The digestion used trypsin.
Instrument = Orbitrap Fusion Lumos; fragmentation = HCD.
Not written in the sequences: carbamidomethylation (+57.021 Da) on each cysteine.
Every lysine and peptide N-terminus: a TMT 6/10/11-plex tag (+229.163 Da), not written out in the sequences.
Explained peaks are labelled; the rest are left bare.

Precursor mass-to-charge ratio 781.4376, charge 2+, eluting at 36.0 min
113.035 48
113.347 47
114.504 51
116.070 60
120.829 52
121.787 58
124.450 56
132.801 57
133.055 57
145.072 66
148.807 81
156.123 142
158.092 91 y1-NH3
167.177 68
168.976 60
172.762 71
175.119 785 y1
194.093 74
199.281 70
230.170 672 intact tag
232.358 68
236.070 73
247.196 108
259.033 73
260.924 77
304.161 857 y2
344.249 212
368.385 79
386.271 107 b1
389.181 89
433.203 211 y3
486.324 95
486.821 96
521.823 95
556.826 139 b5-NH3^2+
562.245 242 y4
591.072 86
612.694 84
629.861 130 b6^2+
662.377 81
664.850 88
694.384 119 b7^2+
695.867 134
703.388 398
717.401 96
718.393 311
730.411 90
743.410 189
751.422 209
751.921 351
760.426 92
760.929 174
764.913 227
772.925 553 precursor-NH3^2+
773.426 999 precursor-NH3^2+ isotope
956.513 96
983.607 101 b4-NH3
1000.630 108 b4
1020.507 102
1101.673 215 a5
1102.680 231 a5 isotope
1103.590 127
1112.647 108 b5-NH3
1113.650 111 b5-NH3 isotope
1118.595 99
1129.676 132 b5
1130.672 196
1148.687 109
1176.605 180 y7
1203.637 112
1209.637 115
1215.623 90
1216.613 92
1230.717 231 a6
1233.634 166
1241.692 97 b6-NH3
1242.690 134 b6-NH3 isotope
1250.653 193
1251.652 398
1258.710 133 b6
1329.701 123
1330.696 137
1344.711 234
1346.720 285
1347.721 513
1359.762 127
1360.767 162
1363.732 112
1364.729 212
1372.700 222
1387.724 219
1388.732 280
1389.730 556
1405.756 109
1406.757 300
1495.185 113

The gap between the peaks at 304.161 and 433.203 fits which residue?
The residue mass of glutamate (E) is 129.043, which matches the gap of 129.042.

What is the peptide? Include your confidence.
- RKQEEEER (0.99)

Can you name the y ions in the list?
y1, y2, y3, y4 and y7.

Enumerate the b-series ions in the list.
b1, b4, b5, b6 and b7.

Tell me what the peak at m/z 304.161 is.
m/z 304.161 is assigned as y2, that is, the last 2 residues (ER), charge 1+.

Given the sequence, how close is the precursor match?
That is an error of -1.2 ppm, since the calculated m/z is 781.4386.